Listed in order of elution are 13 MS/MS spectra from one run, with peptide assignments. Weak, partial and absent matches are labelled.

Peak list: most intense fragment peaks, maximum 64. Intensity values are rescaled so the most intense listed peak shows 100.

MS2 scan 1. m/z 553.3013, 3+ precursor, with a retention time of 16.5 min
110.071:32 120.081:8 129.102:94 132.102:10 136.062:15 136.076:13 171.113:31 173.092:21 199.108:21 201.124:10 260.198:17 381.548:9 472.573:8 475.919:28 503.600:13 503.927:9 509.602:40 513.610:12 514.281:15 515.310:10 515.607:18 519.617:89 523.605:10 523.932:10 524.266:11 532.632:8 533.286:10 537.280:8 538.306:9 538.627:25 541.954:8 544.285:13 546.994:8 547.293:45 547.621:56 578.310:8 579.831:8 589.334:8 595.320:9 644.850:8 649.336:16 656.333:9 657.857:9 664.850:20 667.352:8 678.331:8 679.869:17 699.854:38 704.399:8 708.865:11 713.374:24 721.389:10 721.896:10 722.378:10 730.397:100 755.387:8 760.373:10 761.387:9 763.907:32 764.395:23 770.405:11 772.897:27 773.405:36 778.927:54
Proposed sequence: TPTAEEREREAKKL
Est. probability: 95%
Elemental formula: C69H120N22O25
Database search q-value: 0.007
Order taken from the database: A4-E5, R7-K12
Matched peaks:
132.102	y1
171.113	a2
199.108	b2
260.198	y2
515.310	y8++
519.617	y13+++
547.293	precursor-H2O+++
547.621	precursor-NH3+++
579.831	y9++
679.869	y11++
699.854	b12++
721.389	y12-H2O++
721.896	y12-NH3++
730.397	y12++
755.387	b13-NH3++
763.907	b13++
770.405	y13-NH3++
778.927	y13++

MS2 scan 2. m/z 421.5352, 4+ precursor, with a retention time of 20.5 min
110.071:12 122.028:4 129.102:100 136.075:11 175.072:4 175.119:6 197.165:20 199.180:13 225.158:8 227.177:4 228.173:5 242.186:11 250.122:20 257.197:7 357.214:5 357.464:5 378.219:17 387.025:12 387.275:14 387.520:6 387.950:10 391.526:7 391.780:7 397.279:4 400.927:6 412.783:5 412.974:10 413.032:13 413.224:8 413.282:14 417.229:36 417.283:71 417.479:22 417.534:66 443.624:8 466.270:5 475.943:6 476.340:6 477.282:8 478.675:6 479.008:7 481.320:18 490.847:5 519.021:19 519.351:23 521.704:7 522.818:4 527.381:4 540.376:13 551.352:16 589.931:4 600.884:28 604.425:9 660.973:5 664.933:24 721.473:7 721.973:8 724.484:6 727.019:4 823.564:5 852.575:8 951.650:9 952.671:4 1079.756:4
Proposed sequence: KILKVIRKNLVKKC
Est. probability: 50%
Not ruled out: KILKVIRKNIVKKC, 50%
Leucine and isoleucine cannot be told apart here.
Matched peaks, assuming the first:
122.028	y1
225.158	b2-NH3
242.186	b2
250.122	y2
378.219	y3
400.927	y10+++
417.283	precursor-NH3++++
417.534	precursor-NH3++++ M+1
443.624	y11+++
477.282	y4
478.675	b12+++
479.008	b12+++ M+1
481.320	y12+++
519.021	y13+++
519.351	y13+++ M+1
551.352	y9++
600.884	y10++
664.933	y11++
721.473	y12++
721.973	y12++ M+1

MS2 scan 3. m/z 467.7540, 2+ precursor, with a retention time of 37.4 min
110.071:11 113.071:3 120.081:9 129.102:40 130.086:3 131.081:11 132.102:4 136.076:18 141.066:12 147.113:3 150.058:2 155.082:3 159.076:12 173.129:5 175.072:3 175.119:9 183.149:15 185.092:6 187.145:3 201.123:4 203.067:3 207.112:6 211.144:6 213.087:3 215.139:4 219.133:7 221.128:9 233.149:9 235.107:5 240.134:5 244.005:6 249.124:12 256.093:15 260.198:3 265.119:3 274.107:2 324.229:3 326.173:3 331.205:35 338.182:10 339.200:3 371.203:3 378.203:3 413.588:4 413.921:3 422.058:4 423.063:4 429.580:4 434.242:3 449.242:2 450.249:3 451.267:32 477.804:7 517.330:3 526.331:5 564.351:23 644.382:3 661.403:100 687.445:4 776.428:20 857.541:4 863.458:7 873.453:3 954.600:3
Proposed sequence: ASDPILYR
Est. probability: 99%
Elemental formula: C42H67N11O13
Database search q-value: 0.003
Order taken from the database: none
Matched peaks:
131.081	a2
136.076	imm(Y)
141.066	b2-H2O
159.076	b2
175.072	internal SD-CO
175.119	y1
183.149	internal PI-CO
185.092	internal DP-CO
203.067	internal SD
211.144	internal PI
213.087	internal DP
256.093	b3-H2O
274.107	b3
324.229	internal PIL
326.173	internal DPI
331.205	y5++
338.182	y2
434.242	y3-NH3
451.267	y3
564.351	y4
644.382	y5-NH3
661.403	y5
776.428	y6
863.458	y7

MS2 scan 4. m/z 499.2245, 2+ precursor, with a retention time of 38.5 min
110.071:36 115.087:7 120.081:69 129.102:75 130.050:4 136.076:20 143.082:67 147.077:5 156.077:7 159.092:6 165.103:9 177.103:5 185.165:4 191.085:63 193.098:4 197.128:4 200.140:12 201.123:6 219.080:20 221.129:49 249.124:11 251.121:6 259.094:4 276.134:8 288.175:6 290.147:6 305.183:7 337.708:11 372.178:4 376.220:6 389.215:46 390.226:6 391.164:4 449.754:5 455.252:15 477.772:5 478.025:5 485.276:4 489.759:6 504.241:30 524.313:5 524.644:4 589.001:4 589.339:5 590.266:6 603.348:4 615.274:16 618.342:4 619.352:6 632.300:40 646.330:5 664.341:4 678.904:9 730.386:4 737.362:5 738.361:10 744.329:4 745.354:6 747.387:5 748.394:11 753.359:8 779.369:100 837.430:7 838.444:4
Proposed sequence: SMFQDVRD
Est. probability: 98%
Elemental formula: C41H64N12O15S
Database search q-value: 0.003
Order taken from the database: S1-M2, R7-D8
Matched peaks:
120.081	imm(F)
191.085	a2
219.080	b2
276.134	internal FQ
290.147	y2
389.215	y3
391.164	internal FQD
504.241	y4
615.274	y5-NH3
632.300	y5
779.369	y6
Another precursor seems to contribute: TFEEIAKSA, charge 2, m/z 498.26; its peaks: b2 249.124, y3 305.183, y4 376.220, y6 618.342, y7 747.387

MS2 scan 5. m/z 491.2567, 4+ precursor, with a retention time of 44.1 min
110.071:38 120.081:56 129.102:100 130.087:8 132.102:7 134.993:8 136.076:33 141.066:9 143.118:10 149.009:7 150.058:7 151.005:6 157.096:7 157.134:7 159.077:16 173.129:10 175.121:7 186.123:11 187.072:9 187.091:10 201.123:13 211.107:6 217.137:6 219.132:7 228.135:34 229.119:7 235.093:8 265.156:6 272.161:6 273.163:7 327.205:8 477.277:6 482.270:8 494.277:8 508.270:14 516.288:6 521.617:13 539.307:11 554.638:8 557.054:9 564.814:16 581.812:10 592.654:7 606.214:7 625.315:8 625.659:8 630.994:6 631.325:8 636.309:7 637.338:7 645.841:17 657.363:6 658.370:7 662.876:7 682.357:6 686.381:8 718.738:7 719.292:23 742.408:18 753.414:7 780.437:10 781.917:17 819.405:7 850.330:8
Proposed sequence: ADNVGSKQMQQIRMSLR
Est. probability: 98%
Elemental formula: C79H140N28O26S2
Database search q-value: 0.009
Order taken from the database: S6-K7, Q10-L16
Matched peaks:
159.077	a2
175.121	y1
187.072	b2
516.288	y8++
521.617	y13+++
554.638	y14+++
581.812	y9++
592.654	y15+++
630.994	y16+++
631.325	y16+++ M+1
637.338	y10-NH3++
645.841	y10++
753.414	y12++
781.917	y13++

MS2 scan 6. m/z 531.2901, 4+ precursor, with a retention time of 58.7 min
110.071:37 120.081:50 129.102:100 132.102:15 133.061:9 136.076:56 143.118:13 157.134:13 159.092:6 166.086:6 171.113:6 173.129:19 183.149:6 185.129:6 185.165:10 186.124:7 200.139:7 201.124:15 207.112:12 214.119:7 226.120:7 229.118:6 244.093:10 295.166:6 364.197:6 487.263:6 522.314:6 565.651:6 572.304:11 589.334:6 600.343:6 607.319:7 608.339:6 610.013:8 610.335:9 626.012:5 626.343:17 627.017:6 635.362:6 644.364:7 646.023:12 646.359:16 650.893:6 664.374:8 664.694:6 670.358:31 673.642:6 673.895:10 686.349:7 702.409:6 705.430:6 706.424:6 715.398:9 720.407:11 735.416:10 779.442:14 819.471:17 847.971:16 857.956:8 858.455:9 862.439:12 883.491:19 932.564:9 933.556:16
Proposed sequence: IDQAHQEERPIRQILYL
Est. probability: 98%
Elemental formula: C94H152N28O28
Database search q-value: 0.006
Order taken from the database: Q6-E7, E8-I14
Matched peaks:
110.071	imm(H)
132.102	y1
136.076	imm(Y)
201.124	a2
229.118	b2
295.166	y2
565.651	y13+++
572.304	b14+++
589.334	y14+++
650.893	y10++
670.358	y16+++
779.442	y12++
847.971	y13++
857.956	b14++
858.455	b14++ M+1
883.491	y14++

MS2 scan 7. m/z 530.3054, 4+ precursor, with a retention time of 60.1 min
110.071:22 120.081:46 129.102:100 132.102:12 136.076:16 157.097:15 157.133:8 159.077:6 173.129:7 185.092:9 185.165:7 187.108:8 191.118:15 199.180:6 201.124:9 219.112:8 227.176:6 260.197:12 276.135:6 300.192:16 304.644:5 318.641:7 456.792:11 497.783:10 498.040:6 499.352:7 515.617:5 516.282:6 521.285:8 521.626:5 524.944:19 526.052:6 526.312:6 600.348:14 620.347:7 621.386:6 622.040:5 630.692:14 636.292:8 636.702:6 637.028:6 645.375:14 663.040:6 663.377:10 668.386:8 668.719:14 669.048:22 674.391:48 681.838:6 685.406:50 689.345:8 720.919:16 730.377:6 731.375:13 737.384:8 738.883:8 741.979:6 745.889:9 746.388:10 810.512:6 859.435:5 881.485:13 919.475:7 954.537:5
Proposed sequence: PSANEHLKEDLNLRLKKL
Est. probability: 90%
Elemental formula: C93H160N28O28
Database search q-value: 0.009
Order taken from the database: A3-E5, L7-K8, E9-D10, L11-L13, R14-K16
Matched peaks:
110.071	imm(H)
132.102	y1
157.097	a2
185.092	b2
260.197	y2
318.641	b6++
499.352	y8++
526.052	precursor-NH3++++
620.347	b16+++
621.386	y10++
645.375	y16+++
663.040	b17+++
663.377	b17+++ M+1
674.391	y17+++
731.375	b13++
741.979	y12++
810.512	y13++
859.435	b8-H2O

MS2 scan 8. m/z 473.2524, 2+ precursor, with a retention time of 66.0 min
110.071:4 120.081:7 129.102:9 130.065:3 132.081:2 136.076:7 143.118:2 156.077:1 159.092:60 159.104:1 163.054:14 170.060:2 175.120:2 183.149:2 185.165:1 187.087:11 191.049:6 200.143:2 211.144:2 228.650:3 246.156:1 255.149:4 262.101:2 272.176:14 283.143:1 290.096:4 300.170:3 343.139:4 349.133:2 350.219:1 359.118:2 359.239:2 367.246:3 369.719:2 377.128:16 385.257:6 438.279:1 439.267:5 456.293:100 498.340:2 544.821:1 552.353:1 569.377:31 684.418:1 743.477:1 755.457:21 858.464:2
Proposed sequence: SCWLPLRA
Est. probability: 95%
Elemental formula: C43H68N12O10S
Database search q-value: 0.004
Order taken from the database: R7-A8
Matched peaks:
159.092	imm(W)
163.054	a2
183.149	internal LP-CO
191.049	b2
211.144	internal LP
228.650	y4++
246.156	y2
262.101	internal CW-CO
272.176	internal WL-CO
290.096	internal CW
300.170	internal WL
349.133	a3
359.118	b3-H2O
359.239	y3
367.246	internal PLR
369.719	y6-NH3++
377.128	b3
438.279	y4-H2O
439.267	y4-NH3
456.293	y4
552.353	y5-NH3
569.377	y5
755.457	y6
858.464	y7

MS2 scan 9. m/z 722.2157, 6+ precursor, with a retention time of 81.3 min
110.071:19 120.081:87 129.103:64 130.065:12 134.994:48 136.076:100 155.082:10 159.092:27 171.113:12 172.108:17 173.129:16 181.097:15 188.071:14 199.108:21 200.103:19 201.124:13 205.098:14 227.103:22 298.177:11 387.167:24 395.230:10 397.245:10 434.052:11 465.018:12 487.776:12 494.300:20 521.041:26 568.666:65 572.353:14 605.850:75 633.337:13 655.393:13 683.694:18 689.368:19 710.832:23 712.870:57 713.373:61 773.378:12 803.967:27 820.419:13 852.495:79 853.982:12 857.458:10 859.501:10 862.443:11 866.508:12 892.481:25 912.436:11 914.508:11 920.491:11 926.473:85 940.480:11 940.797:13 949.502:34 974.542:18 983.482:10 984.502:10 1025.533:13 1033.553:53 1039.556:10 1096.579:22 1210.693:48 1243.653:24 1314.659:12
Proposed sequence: none found

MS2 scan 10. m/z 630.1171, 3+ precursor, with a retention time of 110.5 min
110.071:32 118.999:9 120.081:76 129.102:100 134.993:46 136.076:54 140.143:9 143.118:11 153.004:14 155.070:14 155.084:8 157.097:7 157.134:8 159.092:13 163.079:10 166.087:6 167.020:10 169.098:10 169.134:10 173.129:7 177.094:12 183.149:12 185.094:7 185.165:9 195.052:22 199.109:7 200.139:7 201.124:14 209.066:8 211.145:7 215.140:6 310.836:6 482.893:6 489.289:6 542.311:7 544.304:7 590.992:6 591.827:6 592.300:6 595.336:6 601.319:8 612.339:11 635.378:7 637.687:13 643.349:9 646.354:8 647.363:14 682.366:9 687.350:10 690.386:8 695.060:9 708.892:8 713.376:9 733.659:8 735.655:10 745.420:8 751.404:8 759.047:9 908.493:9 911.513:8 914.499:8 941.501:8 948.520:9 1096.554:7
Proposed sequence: no confident match

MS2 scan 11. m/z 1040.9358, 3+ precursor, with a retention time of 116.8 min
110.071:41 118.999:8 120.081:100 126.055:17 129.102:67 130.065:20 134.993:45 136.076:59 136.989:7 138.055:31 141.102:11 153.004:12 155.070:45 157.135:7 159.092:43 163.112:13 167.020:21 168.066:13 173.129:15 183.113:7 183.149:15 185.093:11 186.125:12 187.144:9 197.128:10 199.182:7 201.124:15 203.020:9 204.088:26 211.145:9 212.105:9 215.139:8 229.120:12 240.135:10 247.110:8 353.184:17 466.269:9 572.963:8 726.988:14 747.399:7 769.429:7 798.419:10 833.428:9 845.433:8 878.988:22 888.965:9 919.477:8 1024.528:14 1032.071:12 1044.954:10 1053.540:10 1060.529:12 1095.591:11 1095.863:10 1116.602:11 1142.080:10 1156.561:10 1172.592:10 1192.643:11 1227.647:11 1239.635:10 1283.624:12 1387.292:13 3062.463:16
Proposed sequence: none found

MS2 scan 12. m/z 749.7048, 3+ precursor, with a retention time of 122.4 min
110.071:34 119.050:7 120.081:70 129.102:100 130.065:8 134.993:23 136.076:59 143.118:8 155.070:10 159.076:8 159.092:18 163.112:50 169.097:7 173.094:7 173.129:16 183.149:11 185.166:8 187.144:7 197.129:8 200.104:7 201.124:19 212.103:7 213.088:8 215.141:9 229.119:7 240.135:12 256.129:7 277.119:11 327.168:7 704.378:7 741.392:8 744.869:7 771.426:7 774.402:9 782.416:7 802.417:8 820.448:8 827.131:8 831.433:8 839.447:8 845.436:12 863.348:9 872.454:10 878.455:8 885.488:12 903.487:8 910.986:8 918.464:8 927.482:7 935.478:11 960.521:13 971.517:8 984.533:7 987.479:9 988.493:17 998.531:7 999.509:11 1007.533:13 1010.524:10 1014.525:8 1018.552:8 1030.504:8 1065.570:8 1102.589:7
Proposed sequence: none found

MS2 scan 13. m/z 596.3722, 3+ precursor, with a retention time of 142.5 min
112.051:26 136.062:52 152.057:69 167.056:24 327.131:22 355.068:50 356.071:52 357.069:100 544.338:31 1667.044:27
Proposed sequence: KNSFKKILQRALKNV
Est. probability: 45%
Matched peaks:
544.338	y5

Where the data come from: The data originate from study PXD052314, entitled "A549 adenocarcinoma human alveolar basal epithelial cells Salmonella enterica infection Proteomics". Organisms in this study: Escherichia coli and Homo sapiens. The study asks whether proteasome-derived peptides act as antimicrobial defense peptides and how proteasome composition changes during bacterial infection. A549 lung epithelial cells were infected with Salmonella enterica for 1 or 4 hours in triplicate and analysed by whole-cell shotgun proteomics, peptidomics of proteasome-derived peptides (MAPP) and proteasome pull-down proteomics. The sample: strain: A549; material: cells. These peptides were analyzed without prior protease digestion. The fragmentation method was HCD, and the measurements were made on Orbitrap Exploris 480.